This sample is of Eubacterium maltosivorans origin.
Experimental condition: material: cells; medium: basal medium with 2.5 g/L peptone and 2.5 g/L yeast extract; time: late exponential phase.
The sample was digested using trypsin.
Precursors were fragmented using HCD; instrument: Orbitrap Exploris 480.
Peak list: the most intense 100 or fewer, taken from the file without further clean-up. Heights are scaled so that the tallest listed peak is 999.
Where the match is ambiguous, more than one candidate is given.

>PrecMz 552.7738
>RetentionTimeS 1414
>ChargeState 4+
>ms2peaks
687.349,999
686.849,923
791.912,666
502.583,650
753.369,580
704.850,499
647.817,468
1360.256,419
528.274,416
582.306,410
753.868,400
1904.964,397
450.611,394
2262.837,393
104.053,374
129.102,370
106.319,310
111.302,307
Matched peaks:
* 582.306 = y9 2+
* 647.817 = y10 2+
* 704.850 = y11 2+
* 753.369 = y12 2+
* 502.583 = y12 3+
* 104.053 = imm. M
* 753.868 = y12 2+ isotope
Best candidate: AKIDMGSPNMNMRDPVIYR - 60%
Neutral mass: 2207.066 Da